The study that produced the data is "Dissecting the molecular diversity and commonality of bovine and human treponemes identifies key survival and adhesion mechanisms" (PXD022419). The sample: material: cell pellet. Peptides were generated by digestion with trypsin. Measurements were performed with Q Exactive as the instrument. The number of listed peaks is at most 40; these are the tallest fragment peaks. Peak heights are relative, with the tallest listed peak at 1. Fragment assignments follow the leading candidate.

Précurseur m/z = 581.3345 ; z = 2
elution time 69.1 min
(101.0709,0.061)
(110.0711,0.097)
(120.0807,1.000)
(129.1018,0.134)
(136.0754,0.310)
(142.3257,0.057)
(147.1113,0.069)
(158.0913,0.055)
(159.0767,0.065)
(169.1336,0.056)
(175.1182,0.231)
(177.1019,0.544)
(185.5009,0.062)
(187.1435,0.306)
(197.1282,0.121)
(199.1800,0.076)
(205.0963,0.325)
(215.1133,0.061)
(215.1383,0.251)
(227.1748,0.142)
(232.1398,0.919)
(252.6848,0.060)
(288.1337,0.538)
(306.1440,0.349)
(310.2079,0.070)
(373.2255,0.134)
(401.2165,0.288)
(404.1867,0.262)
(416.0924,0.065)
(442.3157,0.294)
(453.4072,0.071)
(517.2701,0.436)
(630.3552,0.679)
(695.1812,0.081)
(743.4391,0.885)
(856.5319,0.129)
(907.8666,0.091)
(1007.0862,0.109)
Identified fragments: 175.1182 -> y1 | 232.1398 -> y2 | 404.1867 -> y4 | 517.2701 -> y5 | 630.3552 -> y6 | 743.4391 -> y7 | 205.0963 -> b2 | 306.1440 -> b3 | 158.0913 -> y1-NH3 | 215.1133 -> y2-NH3 | 288.1337 -> b3-H2O | 401.2165 -> b4-H2O | 177.1019 -> a2 | 187.1435 -> int TI-CO | 197.1282 -> int TI-H2O | 199.1800 -> int II-CO | 215.1383 -> int TI | 227.1748 -> int II | 120.0807 -> immonium F
Peptide matches:
  GFTIILLGDGR, near certain
Mass error: -0.8 ppm
Explained intensity: 79%
Backbone bonds with an ion: 8 of 10
Protein: Glycosyltransferase subfamily 4-like N-terminal domain-containing protein (HMPREF9195_00265, A0AA87NNJ1)
Location: 260-270
Precursor neutral mass: 1160.654 Da
Residues whose order the peaks leave open: G1-F2, G8-D9